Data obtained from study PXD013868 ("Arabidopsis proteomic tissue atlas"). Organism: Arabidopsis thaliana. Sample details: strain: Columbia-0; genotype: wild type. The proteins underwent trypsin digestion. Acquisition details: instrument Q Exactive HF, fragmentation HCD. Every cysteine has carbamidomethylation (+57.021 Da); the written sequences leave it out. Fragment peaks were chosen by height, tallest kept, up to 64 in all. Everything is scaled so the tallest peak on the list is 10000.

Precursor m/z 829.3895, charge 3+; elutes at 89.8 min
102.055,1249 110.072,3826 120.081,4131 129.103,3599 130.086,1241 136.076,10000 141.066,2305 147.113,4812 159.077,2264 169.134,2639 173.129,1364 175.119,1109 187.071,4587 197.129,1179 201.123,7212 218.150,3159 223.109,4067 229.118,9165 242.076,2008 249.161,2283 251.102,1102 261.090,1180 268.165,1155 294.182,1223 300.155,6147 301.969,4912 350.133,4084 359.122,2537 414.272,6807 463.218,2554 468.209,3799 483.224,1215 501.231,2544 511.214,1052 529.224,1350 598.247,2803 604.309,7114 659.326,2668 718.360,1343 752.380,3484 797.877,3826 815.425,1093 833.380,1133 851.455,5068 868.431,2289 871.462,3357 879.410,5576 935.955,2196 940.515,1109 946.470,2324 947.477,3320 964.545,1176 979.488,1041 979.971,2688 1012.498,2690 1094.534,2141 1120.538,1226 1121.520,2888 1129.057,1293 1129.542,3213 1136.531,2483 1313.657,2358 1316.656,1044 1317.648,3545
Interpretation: ADGDGLSIYGSSNIW[Trp->Kynurenin]LDHISM[Oxidation]SK (90%)
Molecular formula: C106H164N28O39S
Calculated monoisotopic mass: 2485.1431 Da
Error: +1.4 ppm
Explained intensity: 33%
Bonds covered: 12 of 22
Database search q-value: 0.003
Precursor neutral mass: 2485.147 Da
Stretches of unproven order: A1-D2, G3-D4, G5-L6, G10-I14, H18-I19, S20-S22
Ion assignments:
immonium H: 110.072
y1-H2O: 129.103
y1-NH3: 130.086
immonium Y: 136.076
y1: 147.113
a2: 159.077
b2: 187.071
b4: 359.122
y4: 468.209
a6: 501.231
b6-H2O: 511.214
b6: 529.224
b7-H2O: 598.247
y6: 718.360
y14²⁺: 797.877
y7: 833.380
y15²⁺: 879.410
y16²⁺: 935.955
y8: 946.470
y9: 1136.531